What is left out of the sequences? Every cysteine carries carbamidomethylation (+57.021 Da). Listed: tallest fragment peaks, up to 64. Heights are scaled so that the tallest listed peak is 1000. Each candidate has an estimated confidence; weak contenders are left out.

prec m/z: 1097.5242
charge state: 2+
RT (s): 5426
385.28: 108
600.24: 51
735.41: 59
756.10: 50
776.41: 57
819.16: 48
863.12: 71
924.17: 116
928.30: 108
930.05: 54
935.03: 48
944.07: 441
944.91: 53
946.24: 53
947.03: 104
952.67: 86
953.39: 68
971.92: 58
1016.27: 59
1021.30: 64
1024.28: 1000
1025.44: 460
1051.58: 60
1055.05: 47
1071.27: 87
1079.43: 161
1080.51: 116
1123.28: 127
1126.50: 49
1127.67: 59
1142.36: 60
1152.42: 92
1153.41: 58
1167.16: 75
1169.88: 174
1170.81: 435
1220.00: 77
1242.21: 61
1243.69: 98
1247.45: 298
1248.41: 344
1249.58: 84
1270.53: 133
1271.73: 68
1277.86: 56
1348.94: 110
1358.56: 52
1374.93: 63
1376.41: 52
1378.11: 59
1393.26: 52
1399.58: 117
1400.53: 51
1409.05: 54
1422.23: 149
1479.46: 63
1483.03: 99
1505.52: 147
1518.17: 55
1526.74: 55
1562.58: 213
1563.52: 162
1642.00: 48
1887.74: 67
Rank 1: FCPAGVYEFVPLEQGDGFR(+6) 90%
Modified residues: a heavy SILAC label on R19
Formula: C95[13C]6H142N24O29S
Explained intensity: 42%
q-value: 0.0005
Source protein: Electron transfer flavoprotein-ubiquinone oxidoreductase, mitochondrial (Etfdh, Q921G7)
Measured neutral mass: 2193.034 Da
Fragment ions:
- y3+, 385.28
- b8+, 924.17
- y17++, 944.07
- y9+, 1024.28
- y9+ isotope, 1025.44
- b9+, 1071.27
- y10+, 1123.28
- a10+, 1142.36
- b10-H2O+, 1152.42
- b10-H2O+ isotope, 1153.41
- y11+, 1270.53
- y12+, 1399.58
- y12+ isotope, 1400.53
- y13+, 1562.58
- y13+ isotope, 1563.52

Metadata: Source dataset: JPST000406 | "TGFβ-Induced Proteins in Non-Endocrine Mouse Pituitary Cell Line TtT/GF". Source species: Mus musculus. Recorded for this sample: strain: TtT/GF; material: cultured cells; silac mix: vehicle (light) and SB431542 TGFβ receptor I inhibitor (heavy); fraction: fraction 2. Proteins were subjected to digestion with trypsin. The instrument used was LTQ Orbitrap. Expect fragment mass errors of up to 0.5 m/z.